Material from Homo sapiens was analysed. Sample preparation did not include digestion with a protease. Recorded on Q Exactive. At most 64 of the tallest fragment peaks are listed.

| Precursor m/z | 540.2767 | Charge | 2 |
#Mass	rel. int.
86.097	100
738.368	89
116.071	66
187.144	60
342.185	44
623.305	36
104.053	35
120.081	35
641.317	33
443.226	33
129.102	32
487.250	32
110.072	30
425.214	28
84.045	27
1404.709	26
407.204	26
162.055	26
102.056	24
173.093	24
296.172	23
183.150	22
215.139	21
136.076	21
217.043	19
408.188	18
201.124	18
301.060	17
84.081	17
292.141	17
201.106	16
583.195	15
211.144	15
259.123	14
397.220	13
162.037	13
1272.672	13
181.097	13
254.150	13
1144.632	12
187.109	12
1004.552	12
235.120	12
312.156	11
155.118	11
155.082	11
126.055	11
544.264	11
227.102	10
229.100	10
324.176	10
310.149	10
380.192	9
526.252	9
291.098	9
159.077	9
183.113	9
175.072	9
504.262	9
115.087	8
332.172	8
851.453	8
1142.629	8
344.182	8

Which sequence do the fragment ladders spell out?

From precursor m/z 540.2767 and charge 2+, the neutral mass comes to 1078.539 Da.

Starting from water plus a proton (19.018), the y series reads from the C-terminus:
y1 116.071: +97.053 = P
y3 310.149: +194.078 = a gap consistent with G + H
y4 407.204: +97.055 = P
y5 544.264: +137.060 = H
y6 641.317: +97.053 = P
y7 738.368: +97.051 = P
y8 851.453: +113.085 = L/I
Last y ion to MH+: 228.09 = a gap consistent with D + L/I, or E + V, or M + P, or N + N

From a start of one proton (1.007), the b ions read from the N-terminal end:
b2 229.100: +228.093 = a gap consistent with D + L/I, or E + V, or M + P, or N + N
b3 342.185: +113.085 = L/I

From these steps alone: [228.093 Da]LPPHP[194.078 Da]P. L is written for L/I.

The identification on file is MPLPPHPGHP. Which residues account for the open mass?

MP accounts for the 228.093 gap (calc. 228.093).
GH accounts for the 194.078 gap (calc. 194.080).
Whole peptide: calculated 1078.538 Da, measured 1078.539.

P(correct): 0.98
Explained peaks: 86.10 is Imm-L/I, 104.05 is Imm-M, 110.07 is Imm-H, 116.07 is y1+, 201.11 is a2+, 229.10 is b2+, 235.12 is y2-H2O+, 292.14 is y3-H2O+, 310.15 is y3+, 324.18 is b3-H2O+, 332.17 is internal PPH, 342.19 is b3+, 407.20 is y4+, 526.25 is internal PHPGH, 544.26 is y5+, 623.31 is internal PPHPGH, 641.32 is y6+, 738.37 is y7+, 851.45 is y8+